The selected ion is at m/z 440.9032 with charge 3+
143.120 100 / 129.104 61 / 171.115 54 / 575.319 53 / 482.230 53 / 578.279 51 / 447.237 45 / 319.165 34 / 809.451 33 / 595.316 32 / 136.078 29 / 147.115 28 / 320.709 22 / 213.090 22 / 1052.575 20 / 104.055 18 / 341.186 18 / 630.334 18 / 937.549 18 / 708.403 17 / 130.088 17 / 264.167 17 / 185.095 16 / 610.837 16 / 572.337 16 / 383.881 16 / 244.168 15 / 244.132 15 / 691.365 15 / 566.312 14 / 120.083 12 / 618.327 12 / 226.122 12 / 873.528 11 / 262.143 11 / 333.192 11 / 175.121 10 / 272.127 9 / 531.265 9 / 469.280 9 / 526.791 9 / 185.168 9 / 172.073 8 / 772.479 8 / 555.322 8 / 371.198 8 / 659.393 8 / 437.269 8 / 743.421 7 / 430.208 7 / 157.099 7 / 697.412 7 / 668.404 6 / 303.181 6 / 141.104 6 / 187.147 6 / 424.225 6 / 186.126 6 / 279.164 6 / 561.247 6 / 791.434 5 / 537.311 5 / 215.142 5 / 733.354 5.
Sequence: MKDGVVIMNASR, very high, 99%
PTMs: none; Calculated monoisotopic mass: 1319.6690 Da; Error: +14.2 ppm; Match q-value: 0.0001
Interpreted peaks: y1 (175.12) | y3 (333.19) | y4 (447.24) | y5 (578.28) | y6 (691.37) | b5 (531.27) | b6 (630.33) | b7 (743.42) | y4-17 (430.21) | y5-17 (561.25) | imm. M (104.06)

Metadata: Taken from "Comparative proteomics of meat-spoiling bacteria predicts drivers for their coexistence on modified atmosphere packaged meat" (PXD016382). The sample: material: bacterial cells; medium: meat simulation medium; time: exponential growth phase. Proteolysis was carried out with trypsin. Tandem mass spectra were obtained on Q Exactive HF-X by means of HCD fragmentation.